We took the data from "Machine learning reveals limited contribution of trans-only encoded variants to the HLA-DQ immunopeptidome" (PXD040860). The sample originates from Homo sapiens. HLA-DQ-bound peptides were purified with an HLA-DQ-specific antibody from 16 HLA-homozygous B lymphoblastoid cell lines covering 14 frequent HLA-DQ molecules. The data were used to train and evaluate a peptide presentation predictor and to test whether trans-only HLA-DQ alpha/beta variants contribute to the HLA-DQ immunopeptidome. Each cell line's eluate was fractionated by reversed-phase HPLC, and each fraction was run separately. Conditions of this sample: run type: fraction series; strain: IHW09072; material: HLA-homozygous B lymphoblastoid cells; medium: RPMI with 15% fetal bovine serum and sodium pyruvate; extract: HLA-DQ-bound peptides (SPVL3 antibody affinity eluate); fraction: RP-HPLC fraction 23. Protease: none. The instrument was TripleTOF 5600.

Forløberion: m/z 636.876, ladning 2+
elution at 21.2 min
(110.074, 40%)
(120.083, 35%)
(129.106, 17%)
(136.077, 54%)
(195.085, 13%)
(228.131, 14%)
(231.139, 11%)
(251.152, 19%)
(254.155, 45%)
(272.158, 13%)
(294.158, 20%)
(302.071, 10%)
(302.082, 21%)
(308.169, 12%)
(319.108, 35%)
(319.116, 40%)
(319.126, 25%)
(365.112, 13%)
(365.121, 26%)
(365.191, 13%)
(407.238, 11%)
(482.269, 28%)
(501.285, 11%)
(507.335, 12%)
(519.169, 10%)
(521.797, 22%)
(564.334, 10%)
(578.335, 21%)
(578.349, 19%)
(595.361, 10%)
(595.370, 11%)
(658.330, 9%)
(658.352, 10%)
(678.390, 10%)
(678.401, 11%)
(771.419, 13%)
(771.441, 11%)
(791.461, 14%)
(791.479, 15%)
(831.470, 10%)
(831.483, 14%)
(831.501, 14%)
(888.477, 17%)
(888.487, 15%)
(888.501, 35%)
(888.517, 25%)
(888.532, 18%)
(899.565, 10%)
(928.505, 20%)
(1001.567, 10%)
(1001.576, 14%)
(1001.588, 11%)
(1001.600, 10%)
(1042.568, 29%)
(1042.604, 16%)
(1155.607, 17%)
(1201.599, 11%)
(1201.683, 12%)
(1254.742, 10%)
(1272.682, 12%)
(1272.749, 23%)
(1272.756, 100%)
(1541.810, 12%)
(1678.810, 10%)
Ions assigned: 482.269 = y5, 595.361 = y6, 831.483 = y8, 888.501 = y9, 1001.588 = y10, 1201.683 = y12, 272.158 = b3, 678.390 = b7, 791.479 = b8, 1042.568 = b11, 521.797 = b11²⁺, 578.335 = b12²⁺, 254.155 = b3-H2O, 294.158 = int(GHV), 308.169 = int(LGH), 365.191 = int(IHGG), 407.238 = int(LGHV), 110.074 = imm(H)
Interpretation: ASILGHVIHGGIV
Chance of being right: 99%
PTMs: none | Elemental formula: C58H97N17O15 | Calculated monoisotopic mass: 1271.7350 Da | Bond coverage: 8 of 12 | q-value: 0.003 | Protein: Neutral amino acid transporter A (SLC1A4, P43007) | Precursor neutral mass: 1271.737 Da